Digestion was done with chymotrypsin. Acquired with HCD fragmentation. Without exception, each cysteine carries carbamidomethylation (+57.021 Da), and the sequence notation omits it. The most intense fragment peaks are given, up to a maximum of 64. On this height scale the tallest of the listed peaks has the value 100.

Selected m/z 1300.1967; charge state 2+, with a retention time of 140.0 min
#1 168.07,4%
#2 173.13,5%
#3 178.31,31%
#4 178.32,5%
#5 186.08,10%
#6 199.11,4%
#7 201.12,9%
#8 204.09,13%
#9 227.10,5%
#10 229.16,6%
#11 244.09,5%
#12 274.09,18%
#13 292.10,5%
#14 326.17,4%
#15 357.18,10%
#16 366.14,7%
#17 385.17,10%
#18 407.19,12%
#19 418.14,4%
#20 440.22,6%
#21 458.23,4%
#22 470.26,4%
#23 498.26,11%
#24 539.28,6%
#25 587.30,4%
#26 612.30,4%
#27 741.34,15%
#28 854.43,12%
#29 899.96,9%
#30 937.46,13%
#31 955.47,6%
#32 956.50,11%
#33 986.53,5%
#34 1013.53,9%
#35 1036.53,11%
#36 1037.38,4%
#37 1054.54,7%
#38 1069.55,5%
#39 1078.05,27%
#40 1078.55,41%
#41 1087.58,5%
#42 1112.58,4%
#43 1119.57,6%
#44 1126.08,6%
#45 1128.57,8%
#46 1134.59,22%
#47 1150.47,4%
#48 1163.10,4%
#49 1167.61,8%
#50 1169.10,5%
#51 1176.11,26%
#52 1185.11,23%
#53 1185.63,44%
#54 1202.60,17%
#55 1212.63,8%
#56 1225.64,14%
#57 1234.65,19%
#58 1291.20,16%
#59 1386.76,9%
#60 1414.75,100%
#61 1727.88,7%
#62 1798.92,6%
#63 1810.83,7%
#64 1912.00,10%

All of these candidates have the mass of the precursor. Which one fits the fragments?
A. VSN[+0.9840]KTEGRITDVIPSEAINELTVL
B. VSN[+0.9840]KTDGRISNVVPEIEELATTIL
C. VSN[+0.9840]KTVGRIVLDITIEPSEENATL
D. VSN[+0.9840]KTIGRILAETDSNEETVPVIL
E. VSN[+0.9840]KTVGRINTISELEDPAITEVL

A

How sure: 85%
Peak assignments: {"internal-TV-CO": 173.13, "internal-TV": 201.12, "internal-NE": 244.09, "internal-INE": 357.18, "internal-PSEA": 385.17, "internal-NELT": 458.23, "internal-INEL": 470.26, "internal-PSEAI": 498.26, "internal-PSEAIN": 612.30, "b(17)++": 899.96, "b(18)++": 956.50, "b(9)": 986.53, "b(19)++": 1013.53, "b(20)++": 1078.05, "b(20)++ isotope": 1078.55, "b(10)": 1087.58, "b(21)-NH3++": 1126.08, "b(21)++": 1134.59, "b(22)-H2O++": 1176.11, "b(22)++": 1185.11, "y(11)": 1185.63, "b(11)": 1202.60, "b(23)-H2O++": 1225.64, "b(23)++": 1234.65, "a(13)": 1386.76, "b(13)": 1414.75, "b(16)": 1727.88, "b(17)": 1798.92, "b(18)": 1912.00}